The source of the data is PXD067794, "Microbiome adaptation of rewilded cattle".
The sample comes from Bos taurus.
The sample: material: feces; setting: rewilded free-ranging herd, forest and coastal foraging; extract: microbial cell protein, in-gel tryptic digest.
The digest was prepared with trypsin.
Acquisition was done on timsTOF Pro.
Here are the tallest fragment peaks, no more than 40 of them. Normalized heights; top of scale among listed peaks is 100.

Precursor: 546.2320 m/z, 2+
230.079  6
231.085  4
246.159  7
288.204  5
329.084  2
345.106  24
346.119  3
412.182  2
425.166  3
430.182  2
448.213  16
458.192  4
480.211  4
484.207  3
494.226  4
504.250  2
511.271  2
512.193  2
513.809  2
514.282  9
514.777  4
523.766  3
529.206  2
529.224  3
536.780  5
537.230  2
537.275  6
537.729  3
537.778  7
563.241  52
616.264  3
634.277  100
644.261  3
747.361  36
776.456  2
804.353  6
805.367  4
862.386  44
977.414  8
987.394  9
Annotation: 230.08: b2; 246.16: y2; 345.11: b3; 448.21: y4; 458.19: b4; 480.21: y9-H2O²⁺; 512.19: b5-NH3; 529.22: b5; 537.23: precursor-H2O²⁺; 537.73: precursor-NH3²⁺; 563.24: y5; 616.26: y6-H2O; 634.28: y6; 644.26: b6; 747.36: y7; 862.39: y8; 977.41: y9
First choice: NDDLADSDAR
Posterior probability: 99%
Could also be: nothing close
Modified residues: none | Formula: C41H66N14O21 | Mass error: -3.0 ppm | Specificity: one end was not made by the enzyme | Stretches of unproven order: S7-D8, A9-R10